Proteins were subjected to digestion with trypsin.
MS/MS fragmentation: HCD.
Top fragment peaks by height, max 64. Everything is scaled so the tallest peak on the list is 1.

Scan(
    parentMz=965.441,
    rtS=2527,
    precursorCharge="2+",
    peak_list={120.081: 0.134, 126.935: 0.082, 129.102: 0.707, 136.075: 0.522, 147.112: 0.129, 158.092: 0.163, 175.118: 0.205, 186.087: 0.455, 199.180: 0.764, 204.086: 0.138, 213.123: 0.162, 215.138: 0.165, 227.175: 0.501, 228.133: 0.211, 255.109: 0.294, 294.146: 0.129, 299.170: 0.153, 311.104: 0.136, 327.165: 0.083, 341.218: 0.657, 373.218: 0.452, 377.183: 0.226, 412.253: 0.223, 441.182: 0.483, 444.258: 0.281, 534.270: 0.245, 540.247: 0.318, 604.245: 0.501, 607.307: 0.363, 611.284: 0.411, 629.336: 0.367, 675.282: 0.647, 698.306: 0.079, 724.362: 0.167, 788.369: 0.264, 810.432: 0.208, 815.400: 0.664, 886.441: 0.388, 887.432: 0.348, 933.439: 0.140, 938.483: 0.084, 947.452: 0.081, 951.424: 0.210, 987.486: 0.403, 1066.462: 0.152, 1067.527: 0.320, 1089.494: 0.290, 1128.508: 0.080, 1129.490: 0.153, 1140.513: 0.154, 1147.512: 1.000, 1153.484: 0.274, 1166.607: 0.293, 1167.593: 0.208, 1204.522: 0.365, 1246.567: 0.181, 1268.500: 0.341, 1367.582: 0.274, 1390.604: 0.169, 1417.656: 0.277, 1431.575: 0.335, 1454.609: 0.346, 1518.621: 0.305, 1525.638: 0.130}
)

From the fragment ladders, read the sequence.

The precursor at m/z 965.441 with charge 2+ has a neutral mass of 1928.867 Da.

y ions read from the C-terminal end; the starting point is water plus a proton (19.018):
y1 147.112: +128.094 = K
y2 294.146: +147.034 = M(+15.99)
y3 441.182: +147.036 = M(+15.99)
y4 604.245: +163.063 = Y
y5 675.282: +71.037 = A
y6 788.369: +113.087 = L/I
y7 951.424: +163.055 = Y
y8 1066.462: +115.038 = D
y9 1153.484: +87.022 = S
y10 1268.500: +115.016 = D
y11 1431.575: +163.075 = Y
y12 1518.621: +87.046 = S
From the final y ion to the full peptide (MH+): 411.25 = a stretch of undetermined residues

Here is the b series, read from the N-terminus and starting from a proton (1.007):
b2 227.175: +226.168 = a gap consistent with L/I + L/I
b3 341.218: +114.043 = N
b4 412.253: +71.035 = A

Together the steps give [226.168]NASYDSDYLAYM[Oxidation]M[Oxidation]K, with each open stretch written as its mass. Read L as L or I.

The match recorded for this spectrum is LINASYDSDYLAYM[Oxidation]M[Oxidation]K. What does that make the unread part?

The gap of 226.168 is LI, calculated 226.168.
The peptide's calculated mass is 1928.854 Da.

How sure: probable, 90%
Labelled peaks:
129.102 → y1-18
136.075 → immonium Y
147.112 → y1
199.180 → a2
227.175 → b2
294.146 → y2
299.170 → int(INA)
341.218 → b3
377.183 → y3-64
412.253 → b4
441.182 → y3
540.247 → y4-64
604.245 → y4
611.284 → y5-64
675.282 → y5
788.369 → y6
887.432 → y7-64
951.424 → y7
1066.462 → y8
1089.494 → y9-64
1153.484 → y9
1204.522 → y10-64
1268.500 → y10
1367.582 → y11-64
1431.575 → y11
1454.609 → y12-64
1518.621 → y12
1525.638 → y13-64